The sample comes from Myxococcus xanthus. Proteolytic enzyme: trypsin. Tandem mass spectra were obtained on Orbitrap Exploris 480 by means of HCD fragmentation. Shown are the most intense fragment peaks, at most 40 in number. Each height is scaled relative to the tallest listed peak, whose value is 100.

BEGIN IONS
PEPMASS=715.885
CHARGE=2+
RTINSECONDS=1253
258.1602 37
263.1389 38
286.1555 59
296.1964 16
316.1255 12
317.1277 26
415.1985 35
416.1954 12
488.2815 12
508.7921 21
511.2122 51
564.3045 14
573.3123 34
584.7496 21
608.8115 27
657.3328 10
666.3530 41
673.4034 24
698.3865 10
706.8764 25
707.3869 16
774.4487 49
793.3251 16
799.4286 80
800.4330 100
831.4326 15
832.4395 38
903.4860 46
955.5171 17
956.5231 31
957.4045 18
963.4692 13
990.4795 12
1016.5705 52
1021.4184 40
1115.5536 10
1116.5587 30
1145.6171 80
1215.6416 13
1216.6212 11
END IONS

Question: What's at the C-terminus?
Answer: R, arginine.

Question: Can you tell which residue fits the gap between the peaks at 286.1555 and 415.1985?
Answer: A gap of 129.0430 fits glutamate (E), residue mass 129.0426.

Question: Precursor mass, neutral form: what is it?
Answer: 1429.755 Da, calculated as (m/z − 1.00728) × 2.

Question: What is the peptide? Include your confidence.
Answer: VWELETGKELAR (99%)

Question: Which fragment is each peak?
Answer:
- a2, 258.1602
- b2, 286.1555
- b3, 415.1985
- y4, 488.2815
- y9^2, 508.7921
- y10-H2O^2, 564.3045
- y10^2, 573.3123
- y11^2, 666.3530
- y6, 673.4034
- precursor-H2O^2, 706.8764
- y7, 774.4487
- y8, 903.4860
- y9, 1016.5705
- y10, 1145.6171

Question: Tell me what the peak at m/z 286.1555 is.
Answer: The peak at m/z 286.1555 comes from b2, that is, the first 2 residues (VW), charge 1+.

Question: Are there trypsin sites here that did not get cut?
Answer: Cleavage was missed after K8, for a total of 1.

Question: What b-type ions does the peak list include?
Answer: b2 and b3.